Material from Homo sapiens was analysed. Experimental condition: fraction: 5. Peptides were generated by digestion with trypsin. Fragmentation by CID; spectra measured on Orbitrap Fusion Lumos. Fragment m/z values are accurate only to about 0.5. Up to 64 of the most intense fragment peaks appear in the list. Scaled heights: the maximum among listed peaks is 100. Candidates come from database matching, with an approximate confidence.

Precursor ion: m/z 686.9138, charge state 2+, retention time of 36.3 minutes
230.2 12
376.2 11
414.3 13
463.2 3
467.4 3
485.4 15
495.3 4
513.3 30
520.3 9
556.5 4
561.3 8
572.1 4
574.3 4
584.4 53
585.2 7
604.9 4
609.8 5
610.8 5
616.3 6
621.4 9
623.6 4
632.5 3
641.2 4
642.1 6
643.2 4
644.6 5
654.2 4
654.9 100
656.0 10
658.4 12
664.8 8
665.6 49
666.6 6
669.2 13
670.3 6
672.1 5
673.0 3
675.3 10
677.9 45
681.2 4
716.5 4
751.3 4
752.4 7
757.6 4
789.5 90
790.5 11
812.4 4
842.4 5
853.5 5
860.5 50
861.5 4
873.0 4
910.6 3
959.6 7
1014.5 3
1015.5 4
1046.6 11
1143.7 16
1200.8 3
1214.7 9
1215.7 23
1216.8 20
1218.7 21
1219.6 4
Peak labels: 376.2 y1, 463.2 y2, 520.3 y3, 621.4 y4, 789.5 y6, 860.5 y7, 959.6 y8, 1046.6 y9, 414.3 b2, 513.3 b3, 584.4 b4, 752.4 b6, 853.5 b7, 910.6 b8, 675.3 y5-NH3, 495.3 b3-H2O, 485.4 a3, 556.5 a4, 677.9 precursor-H2O++, 585.2 b4 13C, 790.5 y6 13C, 861.5 y7 13C
Best candidate: (+229.16)-PSVAPATGSK(+229.16) (confidence 0.99)
Molecular formula: C55[13C]8H107N13[15N]2O18
Calculated monoisotopic mass: 1371.8128 Da
Intensity explained: 48%
Bonds covered: 8 of 9
Protein match: Coiled-coil domain-containing protein 9B (CCDC9B, Q6ZUT6)
Location: 318-327
Protein's organism: Homo sapiens